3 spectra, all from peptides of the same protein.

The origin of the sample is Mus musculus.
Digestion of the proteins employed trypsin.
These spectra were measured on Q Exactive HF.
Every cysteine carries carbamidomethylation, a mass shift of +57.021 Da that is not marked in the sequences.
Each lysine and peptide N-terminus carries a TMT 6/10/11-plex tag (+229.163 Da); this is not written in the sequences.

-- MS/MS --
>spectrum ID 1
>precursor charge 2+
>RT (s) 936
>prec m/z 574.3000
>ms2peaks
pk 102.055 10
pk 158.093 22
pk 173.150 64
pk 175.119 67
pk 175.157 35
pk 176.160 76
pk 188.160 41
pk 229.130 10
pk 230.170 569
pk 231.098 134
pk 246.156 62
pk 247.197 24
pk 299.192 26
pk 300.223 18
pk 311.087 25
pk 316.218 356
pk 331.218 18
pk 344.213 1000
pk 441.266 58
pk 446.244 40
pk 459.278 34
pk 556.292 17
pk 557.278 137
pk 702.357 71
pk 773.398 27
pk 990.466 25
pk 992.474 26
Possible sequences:
  TDQQAEAR (confidence 0.99)
Explained peaks: 102.055 (imm E) | 158.093 (y1-NH3) | 175.119 (y1) | 229.130 (y2-NH3) | 230.170 (intact tag) | 246.156 (y2) | 331.218 (b1) | 446.244 (b2) | 556.292 (b3-H2O) | 557.278 (b3-NH3) | 702.357 (b4) | 773.398 (b5)

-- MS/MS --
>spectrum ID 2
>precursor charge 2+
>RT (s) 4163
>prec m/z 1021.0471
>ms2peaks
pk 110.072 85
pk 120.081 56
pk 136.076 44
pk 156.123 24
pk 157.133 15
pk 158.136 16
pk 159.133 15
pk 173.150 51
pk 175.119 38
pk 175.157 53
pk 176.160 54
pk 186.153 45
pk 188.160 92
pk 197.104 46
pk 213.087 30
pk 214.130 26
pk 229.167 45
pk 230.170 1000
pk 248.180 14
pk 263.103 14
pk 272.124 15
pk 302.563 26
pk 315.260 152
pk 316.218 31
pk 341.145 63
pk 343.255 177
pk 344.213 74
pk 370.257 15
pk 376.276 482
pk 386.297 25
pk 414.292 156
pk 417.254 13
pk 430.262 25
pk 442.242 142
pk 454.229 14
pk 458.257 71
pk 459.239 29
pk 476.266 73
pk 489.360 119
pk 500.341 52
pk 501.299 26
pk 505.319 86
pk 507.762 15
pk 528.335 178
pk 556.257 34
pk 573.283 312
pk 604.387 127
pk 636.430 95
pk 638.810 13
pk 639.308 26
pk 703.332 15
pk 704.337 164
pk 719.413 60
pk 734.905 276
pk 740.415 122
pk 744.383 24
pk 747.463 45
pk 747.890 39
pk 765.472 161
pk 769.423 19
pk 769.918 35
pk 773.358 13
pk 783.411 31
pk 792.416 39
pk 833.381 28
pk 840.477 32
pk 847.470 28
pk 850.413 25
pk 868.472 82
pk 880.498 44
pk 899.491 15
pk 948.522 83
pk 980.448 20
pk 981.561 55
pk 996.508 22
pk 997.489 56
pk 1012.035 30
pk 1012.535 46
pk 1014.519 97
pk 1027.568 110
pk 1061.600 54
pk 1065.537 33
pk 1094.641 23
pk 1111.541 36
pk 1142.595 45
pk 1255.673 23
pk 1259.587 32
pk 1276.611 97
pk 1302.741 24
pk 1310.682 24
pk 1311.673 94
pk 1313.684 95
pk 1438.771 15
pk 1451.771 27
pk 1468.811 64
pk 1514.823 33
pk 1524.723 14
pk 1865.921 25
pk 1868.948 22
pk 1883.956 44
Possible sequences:
  NNDGRIDFDEFLK (confidence 0.99)
Explained peaks: 120.081 (imm F) | 230.170 (intact tag) | 316.218 (a1) | 344.213 (b1) | 376.276 (y1) | 430.262 (a2) | 442.242 (int(DGRI)) | 458.257 (b2) | 489.360 (y2) | 507.762 (b7 2+) | 556.257 (b3-NH3) | 573.283 (b3) | 636.430 (y3) | 638.810 (b9 2+) | 703.332 (b10 2+) | 734.905 (y10 2+) | 747.463 (y4-H2O) | 765.472 (y4) | 783.411 (y11-H2O 2+) | 792.416 (y11 2+) | 880.498 (y5) | 899.491 (b6) | 996.508 (b7-H2O) | 997.489 (b7-NH3) | 1012.035 (parent-H2O 2+) | 1012.535 (parent-NH3 2+) | 1014.519 (b7) | 1027.568 (y6) | 1142.595 (y7) | 1255.673 (y8) | 1259.587 (b9-NH3) | 1276.611 (b9) | 1451.771 (y10-NH3) | 1468.811 (y10)
Probable second peptide in the scan: IANPDQLLTQDVEK, 2+, precursor 1021.58. Ions: 414.292 (b2) | 505.319 (y2) | 528.335 (b3) | 604.387 (y3) | 719.413 (y4) | 740.415 (b5) | 847.470 (y5) | 868.472 (b6) | 948.522 (y6) | 981.561 (b7) | 1061.600 (y7) | 1094.641 (b8) | 1302.741 (y9) | 1438.771 (b11) | 1514.823 (y11)

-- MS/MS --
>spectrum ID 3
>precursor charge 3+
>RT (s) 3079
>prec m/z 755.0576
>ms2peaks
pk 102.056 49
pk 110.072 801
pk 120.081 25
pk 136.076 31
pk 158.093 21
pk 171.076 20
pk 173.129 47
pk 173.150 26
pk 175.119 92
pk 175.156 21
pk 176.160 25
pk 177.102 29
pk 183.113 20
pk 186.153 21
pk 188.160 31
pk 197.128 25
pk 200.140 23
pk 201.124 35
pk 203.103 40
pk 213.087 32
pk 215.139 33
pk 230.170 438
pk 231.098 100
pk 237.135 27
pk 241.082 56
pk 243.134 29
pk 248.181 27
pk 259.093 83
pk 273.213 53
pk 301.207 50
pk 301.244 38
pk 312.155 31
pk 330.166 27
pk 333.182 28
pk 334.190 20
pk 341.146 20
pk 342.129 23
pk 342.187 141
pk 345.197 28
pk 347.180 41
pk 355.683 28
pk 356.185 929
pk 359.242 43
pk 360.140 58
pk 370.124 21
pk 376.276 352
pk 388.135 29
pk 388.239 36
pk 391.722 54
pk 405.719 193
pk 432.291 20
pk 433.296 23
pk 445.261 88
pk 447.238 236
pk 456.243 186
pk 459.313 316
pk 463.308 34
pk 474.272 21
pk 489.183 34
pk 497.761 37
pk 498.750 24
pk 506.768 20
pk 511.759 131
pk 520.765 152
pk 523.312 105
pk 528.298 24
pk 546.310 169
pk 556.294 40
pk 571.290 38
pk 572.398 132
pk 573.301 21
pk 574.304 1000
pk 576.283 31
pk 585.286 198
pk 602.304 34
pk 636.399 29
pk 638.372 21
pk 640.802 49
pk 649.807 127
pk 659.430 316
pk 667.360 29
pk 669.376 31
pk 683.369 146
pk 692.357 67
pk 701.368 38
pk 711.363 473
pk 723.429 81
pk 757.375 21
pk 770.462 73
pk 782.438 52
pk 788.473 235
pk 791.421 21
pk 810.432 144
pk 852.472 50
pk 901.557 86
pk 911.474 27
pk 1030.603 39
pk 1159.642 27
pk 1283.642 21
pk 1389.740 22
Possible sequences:
  ASGEHVTEEEIESLM[Oxidation]K (confidence 0.99)
Explained peaks: 102.056 (imm E) | 110.072 (imm H) | 173.129 (int(VT-CO)) | 183.113 (int(VT-H2O)) | 201.124 (int(VT)) | 203.103 (int(TE-CO)) | 213.087 (int(TE-H2O)) | 215.139 (int(EI-CO)) | 230.170 (intact tag) | 231.098 (int(TE)) | 237.135 (int(HV)) | 241.082 (int(EE-H2O)) | 243.134 (int(EI)) | 259.093 (int(EE)) | 273.213 (a1) | 301.207 (b1) | 312.155 (int(VTE-H2O)) | 330.166 (int(VTE)) | 342.129 (int(TEE-H2O)) | 347.180 (b5-H2O 2+) | 356.185 (b5 2+) | 360.140 (int(TEE)) | 370.124 (int(EEE-H2O)) | 376.276 (y1) | 388.135 (int(EEE)) | 388.239 (b2) | 405.719 (b6 2+) | 445.261 (b3) | 447.238 (b7-H2O 2+) | 456.243 (b7 2+) | 459.313 (y2-CH4SO) | 474.272 (y6-H2O 2+) | 489.183 (int(TEEE)) | 511.759 (b8-H2O 2+) | 520.765 (b8 2+) | 523.312 (y2) | 546.310 (a4) | 556.294 (b4-H2O) | 572.398 (y3-CH4SO) | 574.304 (b4) | 576.283 (b9-H2O 2+) | 585.286 (b9 2+) | 636.399 (y3) | 640.802 (b10-H2O 2+) | 649.807 (b10 2+) | 659.430 (y4-CH4SO) | 683.369 (a5) | 711.363 (b5) | 723.429 (y4) | 782.438 (a6) | 788.473 (y5-CH4SO) | 810.432 (b6) | 852.472 (y5) | 901.557 (y6-CH4SO) | 911.474 (b7) | 1030.603 (y7-CH4SO) | 1159.642 (y8-CH4SO) | 1389.740 (y10-CH4SO)

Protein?
Troponin C, skeletal muscle (Tnnc2, P20801).

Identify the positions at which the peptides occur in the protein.
TDQQAEAR (2-9), ASGEHVTEEEIESLMK (122-137), NNDGRIDFDEFLK (142-154).

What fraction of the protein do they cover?
37 of 160 residues, which is 23%.